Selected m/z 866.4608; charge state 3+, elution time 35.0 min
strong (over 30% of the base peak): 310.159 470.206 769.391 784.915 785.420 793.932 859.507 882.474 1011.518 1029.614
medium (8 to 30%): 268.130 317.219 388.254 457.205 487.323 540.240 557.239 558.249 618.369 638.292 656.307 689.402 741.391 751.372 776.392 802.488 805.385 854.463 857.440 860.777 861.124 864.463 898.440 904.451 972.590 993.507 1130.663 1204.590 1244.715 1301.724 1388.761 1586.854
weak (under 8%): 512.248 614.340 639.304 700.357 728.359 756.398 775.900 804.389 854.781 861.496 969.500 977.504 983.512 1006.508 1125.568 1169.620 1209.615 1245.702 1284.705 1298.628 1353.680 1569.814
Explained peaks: 317.219 [y3], 388.254 [y4], 457.205 [int(PTSGN)], 470.206 [b2], 487.323 [y5], 557.239 [b3], 558.249 [int(PTSGNT)], 614.340 [y13-NH3++], 618.369 [y6], 638.292 [b4-H2O], 656.307 [b4], 689.402 [y7], 741.391 [a5], 769.391 [b5], 785.420 [y17-NH3++], 793.932 [y17++], 802.488 [y8], 804.389 [b14-H2O++], 859.507 [y9], 860.777 [parent-NH3+++], 864.463 [b6-H2O], 882.474 [b6], 898.440 [b16++], 972.590 [y10], 993.507 [b7-H2O], 1011.518 [b7], 1029.614 [y11], 1130.663 [y12], 1209.615 [b9], 1244.715 [y13], 1284.705 [y14-NH3], 1301.724 [y14], 1353.680 [b11], 1388.761 [y15], 1586.854 [y17]
Candidate: K[Biotin]DSVIIEPTSGNTGIGLAMVAAVK - 90%
Chemical formula: C113H193N29O36S2; Monoisotopic mass: 2596.3604 Da; Error: +0.0 ppm; Stretches of unproven order: K1-D2, P8-T9, A22-K24

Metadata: The sample material stems from Myxococcus xanthus. The sample: material: cells; treatment: biotin 100 µM and cephalexin 35 µg/ml; time: 4 h; medium: 1% CTT liquid medium; extract: streptavidin enrichment of biotinylated proteins, on-bead tryptic digest. The peptides result from digestion with trypsin. Data were collected with HCD fragmentation on Orbitrap Exploris 480.